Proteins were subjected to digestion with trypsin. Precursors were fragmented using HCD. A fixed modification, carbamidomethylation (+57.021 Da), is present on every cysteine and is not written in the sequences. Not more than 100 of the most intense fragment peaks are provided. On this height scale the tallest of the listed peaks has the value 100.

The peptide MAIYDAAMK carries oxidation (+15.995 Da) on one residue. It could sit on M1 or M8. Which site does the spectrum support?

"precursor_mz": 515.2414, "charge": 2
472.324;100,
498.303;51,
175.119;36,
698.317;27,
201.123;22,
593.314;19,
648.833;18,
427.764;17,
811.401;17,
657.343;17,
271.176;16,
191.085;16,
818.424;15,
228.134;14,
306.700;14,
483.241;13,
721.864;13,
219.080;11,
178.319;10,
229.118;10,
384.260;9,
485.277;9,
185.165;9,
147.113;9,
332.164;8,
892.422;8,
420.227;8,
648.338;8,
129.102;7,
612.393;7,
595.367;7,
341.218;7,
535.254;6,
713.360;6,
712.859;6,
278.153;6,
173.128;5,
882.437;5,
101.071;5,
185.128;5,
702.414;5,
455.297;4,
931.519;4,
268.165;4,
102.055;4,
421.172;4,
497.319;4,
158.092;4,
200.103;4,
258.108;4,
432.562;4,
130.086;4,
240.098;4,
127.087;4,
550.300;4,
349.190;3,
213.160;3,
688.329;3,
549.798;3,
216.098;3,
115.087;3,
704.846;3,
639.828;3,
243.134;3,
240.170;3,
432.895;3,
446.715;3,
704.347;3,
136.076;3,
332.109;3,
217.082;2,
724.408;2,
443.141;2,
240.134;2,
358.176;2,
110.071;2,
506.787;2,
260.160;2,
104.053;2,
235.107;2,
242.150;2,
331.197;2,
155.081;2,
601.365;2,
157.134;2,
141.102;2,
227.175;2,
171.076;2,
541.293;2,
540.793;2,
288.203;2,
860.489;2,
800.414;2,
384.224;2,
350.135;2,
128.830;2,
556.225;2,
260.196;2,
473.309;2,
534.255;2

The ions b2 at 219.080, y6 at 698.317 and y7 at 811.401 fit M1 and not M8. Assigned site M1: M(+15.99)AIYDAAMK.

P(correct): 0.99
Assignments: 104.053: immonium M; 129.102: y1-H2O; 130.086: y1-NH3; 136.076: immonium Y; 147.113: y1; 155.081: b2-CH4SO; 191.085: a2; 219.080: b2; 268.165: b3-CH4SO; 278.153: y2; 332.164: b3; 349.190: y3; 420.227: y4; 483.241: precursor-CH4SO++; 535.254: y5; 688.329: b7-CH4SO; 698.317: y6; 811.401: y7; 882.437: y8